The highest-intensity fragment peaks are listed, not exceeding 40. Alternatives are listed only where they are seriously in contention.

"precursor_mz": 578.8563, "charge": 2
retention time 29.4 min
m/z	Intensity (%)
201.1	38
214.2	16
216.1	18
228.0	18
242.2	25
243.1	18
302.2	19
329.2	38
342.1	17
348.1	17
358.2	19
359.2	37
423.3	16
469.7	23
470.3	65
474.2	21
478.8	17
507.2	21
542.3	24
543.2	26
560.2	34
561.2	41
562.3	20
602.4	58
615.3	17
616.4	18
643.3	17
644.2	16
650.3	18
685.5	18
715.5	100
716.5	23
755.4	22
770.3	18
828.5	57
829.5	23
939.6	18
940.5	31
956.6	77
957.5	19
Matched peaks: 359.2: y(3) +LAR, 474.2: y(4) +D, 602.4: y(5) +K, 715.5: y(6) +I, 358.2: y(6)++, 828.5: y(7) +L, 956.6: y(8) +Q, 478.8: y(8)++, 201.1: b(2) +TV, 329.2: b(3) +Q, 228.0: y(2)-H2O, 939.6: y(8)-NH3, 342.1: y(3)-NH3 or b(6)++, 716.5: y(6) M+1, 829.5: y(7) M+1, 957.5: y(8) M+1
Proposed peptide: TVQLIKDLAR
Chance of being right: 0.99
Elemental formula: C51H93N15O15
Precursor mass error: +0.4 ppm
Explained intensity: 51%
Cleavages seen: 6 of 9
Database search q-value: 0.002
From protein: Histone lysine demethylase PHF8 (PHF8, Q9UPP1)
Position in protein: 462-471
Species: Homo sapiens
Precursor neutral mass: 1155.698 Da
Residues whose order the peaks leave open: T1-V2, L8-R10

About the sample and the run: Taxon: Homo sapiens. Sample details: strain: HEK293A; material: cells; genotype: co-transfected NTD-RRP1B and CTD-PP1g split TurboID; treatment: biotin labeling; time: 4 h biotin labeling; extract: streptavidin affinity purification, on-bead digestion. Protein digestion was performed with trypsin. Mass spectrometer LTQ Orbitrap, fragmentation HCD. Expect fragment mass errors of up to 0.5 m/z.